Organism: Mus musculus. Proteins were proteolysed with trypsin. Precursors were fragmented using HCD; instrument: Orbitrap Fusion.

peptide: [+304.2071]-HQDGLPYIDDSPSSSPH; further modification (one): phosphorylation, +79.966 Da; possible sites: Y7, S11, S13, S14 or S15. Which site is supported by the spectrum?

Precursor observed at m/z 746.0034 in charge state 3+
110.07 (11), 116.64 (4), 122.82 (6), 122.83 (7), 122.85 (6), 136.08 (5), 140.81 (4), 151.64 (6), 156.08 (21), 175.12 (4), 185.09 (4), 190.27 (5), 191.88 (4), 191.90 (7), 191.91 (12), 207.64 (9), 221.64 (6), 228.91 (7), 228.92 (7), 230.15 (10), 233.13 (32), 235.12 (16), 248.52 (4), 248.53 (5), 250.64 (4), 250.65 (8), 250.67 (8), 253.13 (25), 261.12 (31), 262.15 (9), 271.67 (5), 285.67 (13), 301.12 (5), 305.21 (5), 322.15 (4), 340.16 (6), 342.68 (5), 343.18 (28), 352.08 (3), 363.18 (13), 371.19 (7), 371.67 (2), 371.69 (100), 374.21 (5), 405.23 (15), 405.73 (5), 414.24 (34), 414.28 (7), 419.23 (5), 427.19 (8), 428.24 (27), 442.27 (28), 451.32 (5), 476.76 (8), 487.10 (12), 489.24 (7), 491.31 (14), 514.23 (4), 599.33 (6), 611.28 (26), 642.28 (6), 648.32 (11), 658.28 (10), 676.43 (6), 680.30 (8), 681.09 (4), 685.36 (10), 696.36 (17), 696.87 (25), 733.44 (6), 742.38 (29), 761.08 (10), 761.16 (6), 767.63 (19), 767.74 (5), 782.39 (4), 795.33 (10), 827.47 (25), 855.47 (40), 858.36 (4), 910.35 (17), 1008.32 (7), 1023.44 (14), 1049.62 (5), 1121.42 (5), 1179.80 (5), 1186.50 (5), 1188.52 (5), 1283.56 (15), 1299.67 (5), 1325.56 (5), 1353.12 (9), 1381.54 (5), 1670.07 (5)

The signal assigned to y5 at 514.23 and y6 at 611.28 is compatible with S11 and not with S13. Compatible with y4 at 427.19, y5 at 514.23 and y6 at 611.28: S11. Not compatible: S14. The site that agrees with y9 at 1008.32 and y10 at 1121.42 is S11 and not Y7. The site is S11, that is, [+304.2071]-HQDGLPYIDDS[+79.9663]PSSSPH.

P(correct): 99%
Marked peaks: 110.07 imm. H | 136.08 imm. Y | 156.08 y1 | 185.09 internal-PS | 221.64 b1 2+ | 233.13 internal-PY-CO | 235.12 y2-H2O | 253.13 y2 | 261.12 internal-PY | 285.67 b2 2+ | 301.12 internal-QDG | 305.21 intact tag | 322.15 y3-H2O | 340.16 y3 | 343.18 b3 2+ | 363.18 b4-NH3 2+ | 371.69 b4 2+ | 374.21 internal-LPY | 414.28 a1 | 419.23 b5-H2O 2+ | 427.19 y4 | 428.24 b5 2+ | 442.27 b1 | 476.76 b6 2+ | 489.24 internal-PYID | 514.23 y5 | 611.28 y6 | 642.28 y12-H3PO4 2+ | 680.30 y7-H3PO4 | 685.36 b3 | 742.38 b4 | 795.33 y8-H3PO4 | 827.47 a5 | 855.47 b5 | 910.35 y9-H3PO4 | 1008.32 y9 | 1023.44 y10-H3PO4 | 1121.42 y10 | 1186.50 y11-H3PO4 | 1283.56 y12-H3PO4 | 1381.54 y12